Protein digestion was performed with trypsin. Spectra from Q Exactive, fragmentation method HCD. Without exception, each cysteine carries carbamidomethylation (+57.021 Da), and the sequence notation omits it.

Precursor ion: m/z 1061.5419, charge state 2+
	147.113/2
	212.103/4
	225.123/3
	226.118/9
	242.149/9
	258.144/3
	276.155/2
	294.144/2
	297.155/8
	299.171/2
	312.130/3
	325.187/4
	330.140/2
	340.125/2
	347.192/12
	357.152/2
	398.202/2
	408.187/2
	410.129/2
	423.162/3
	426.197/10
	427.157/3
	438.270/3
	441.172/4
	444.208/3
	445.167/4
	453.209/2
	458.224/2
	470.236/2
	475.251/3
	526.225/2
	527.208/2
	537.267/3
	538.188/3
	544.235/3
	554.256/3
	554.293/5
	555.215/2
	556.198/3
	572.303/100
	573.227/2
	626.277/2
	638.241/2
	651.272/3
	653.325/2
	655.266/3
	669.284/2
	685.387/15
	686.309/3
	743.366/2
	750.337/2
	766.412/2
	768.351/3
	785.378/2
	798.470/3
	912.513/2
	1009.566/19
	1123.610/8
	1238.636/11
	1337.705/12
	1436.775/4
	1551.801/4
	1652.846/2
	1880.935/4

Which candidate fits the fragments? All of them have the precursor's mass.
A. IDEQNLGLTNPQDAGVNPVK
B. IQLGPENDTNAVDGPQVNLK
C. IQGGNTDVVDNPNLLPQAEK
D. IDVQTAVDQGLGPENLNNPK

It's C: IQGGNTDVVDNPNLLPQAEK. In terms of matched b and y ions, the counts are 1 for A, 3 for B, 21 for C and 1 for D.

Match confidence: confident, 99%
Fragment matches: 572.303 y(5); 1009.566 y(9); 685.387 y(6); 1337.705 y(12); 347.192 y(3); 1238.636 y(11); 426.197 VDNP internal; 242.149 b(2); 226.118 PQ internal; 297.155 PQA internal; 1123.610 y(10); 554.293 y(5)-H2O; 325.187 PNL internal; 441.172 DNPN internal; 212.103 NP internal; 1880.935 y(18); 1551.801 y(14); 1436.775 y(13); 225.123 b(2)-NH3; 686.309 b(7); 768.351 b(8)-NH3; 798.470 y(7); 554.256 b(6)-NH3; 258.144 y(2)-H2O; 475.251 y(4); 438.270 PNLL internal; 299.171 b(3); 147.113 y(1); 785.378 b(8); 276.155 y(2); 458.224 y(4)-NH3; 453.209 b(5)-NH3; 1652.846 y(15); 330.140 GGNT internal; 357.152 QGGN internal; 669.284 b(7)-NH3; 470.236 b(5); 912.513 y(8)